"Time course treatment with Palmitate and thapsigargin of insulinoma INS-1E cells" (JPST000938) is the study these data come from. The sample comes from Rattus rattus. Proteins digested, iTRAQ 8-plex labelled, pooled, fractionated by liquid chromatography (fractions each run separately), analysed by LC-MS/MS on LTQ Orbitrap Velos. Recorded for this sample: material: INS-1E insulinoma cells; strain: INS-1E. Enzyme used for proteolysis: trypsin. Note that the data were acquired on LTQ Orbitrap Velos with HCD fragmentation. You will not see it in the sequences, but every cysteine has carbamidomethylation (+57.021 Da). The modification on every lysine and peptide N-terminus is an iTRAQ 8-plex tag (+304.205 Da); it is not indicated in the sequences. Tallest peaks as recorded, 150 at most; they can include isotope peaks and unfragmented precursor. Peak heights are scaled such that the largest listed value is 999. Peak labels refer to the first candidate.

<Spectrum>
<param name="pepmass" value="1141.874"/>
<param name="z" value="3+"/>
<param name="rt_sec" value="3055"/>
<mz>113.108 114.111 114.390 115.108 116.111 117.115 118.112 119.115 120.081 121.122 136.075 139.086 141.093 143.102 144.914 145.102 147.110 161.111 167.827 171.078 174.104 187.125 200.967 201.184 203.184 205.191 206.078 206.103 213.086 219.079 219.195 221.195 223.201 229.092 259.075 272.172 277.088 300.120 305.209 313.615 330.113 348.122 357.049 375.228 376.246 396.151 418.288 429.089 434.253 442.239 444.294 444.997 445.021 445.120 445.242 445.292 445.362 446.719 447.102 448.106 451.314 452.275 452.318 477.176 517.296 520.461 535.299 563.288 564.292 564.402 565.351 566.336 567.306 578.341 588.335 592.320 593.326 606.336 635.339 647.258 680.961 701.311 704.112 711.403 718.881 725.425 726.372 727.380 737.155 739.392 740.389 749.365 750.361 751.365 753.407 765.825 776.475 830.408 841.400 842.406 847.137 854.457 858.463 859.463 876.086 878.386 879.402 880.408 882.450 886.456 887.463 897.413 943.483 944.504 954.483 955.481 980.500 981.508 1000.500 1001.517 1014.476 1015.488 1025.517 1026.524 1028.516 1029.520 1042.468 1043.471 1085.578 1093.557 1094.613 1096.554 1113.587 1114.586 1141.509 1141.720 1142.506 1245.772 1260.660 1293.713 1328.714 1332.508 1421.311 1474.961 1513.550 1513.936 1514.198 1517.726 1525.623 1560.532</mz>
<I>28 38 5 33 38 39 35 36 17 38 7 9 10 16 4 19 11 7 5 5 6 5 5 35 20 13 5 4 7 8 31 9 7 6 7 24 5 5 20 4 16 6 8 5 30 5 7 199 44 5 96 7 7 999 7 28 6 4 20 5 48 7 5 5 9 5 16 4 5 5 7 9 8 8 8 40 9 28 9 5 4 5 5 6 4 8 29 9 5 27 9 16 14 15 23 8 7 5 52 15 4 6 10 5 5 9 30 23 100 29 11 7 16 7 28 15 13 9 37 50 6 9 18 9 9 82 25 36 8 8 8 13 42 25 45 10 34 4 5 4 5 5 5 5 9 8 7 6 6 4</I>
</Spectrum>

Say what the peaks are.
  841.400 y4
  451.314 y1
  1113.587 b8
  592.320 b3
  117.115 reporter
  116.111 reporter
  114.111 reporter
  121.122 reporter
  1000.500 b7
  119.115 reporter
  118.112 reporter
  115.108 reporter
  376.246 b1
  726.372 y3
  886.456 b5
  113.108 reporter
  954.483 y5
  739.392 b4
  1114.586 b8 M+1
  305.209 tag ion
  1025.517 y6
  943.483 b6
  842.406 y4 M+1
  955.481 y5 M+1
  1096.554 y7
  887.463 b5 M+1
  858.463 a5
  727.380 y3 M+1
  1026.524 y6 M+1
  593.326 b3 M+1
  566.336 y2
  740.389 b4 M+1
  1085.578 a8
  711.403 a4
  1260.660 b9
  452.318 y1 M+1
  859.463 a5 M+1

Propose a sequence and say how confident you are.
ATDFFGGIFM(ox)NNTTDVEM(ox)AAIDCDK [99%]

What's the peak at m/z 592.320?
The identity of the m/z 592.320 peak is b3: the first 3 residues (ATD), charge 1+.